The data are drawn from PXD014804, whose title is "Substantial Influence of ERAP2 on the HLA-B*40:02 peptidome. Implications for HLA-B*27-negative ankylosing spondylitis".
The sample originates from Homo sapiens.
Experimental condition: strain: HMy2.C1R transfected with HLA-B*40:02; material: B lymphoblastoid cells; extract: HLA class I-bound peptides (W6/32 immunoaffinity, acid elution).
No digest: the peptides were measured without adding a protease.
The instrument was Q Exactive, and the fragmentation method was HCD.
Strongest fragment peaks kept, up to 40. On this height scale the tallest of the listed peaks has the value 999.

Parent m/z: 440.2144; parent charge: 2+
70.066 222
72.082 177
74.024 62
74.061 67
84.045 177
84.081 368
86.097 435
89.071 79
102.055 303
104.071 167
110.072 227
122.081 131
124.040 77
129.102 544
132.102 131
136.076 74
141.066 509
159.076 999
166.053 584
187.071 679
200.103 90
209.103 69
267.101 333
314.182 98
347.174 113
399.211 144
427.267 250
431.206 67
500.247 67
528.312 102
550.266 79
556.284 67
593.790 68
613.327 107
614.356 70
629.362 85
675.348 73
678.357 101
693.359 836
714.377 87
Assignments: y1 at 166.05, y2 at 267.10, y7 at 693.36, b2 at 187.07, b6 at 500.25, b7 at 613.33, b8 at 714.38, y7-CH4SO at 629.36, y7-H2O at 675.35, a2 at 159.08, precursor-H2O 2+ at 431.21, internal GGKA at 314.18, imm. T at 74.06, imm. E-H2O at 84.05, imm. K-NH3 at 84.08, imm. L/I at 86.10, imm. E at 102.06
Suggested sequence: GEGGKAITM[Oxidation] - 99%
Mods: oxidation on M9
Chemical formula: C35H62N10O14S
Theoretical neutral mass: 878.4168 Da
Precursor mass error: -2.9 ppm
Explained intensity: 60%
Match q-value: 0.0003
Protein: Midasin (MDN1, Q9NU22)
Location: 2160-2168
Order taken from the database: G1-E2, G3-A6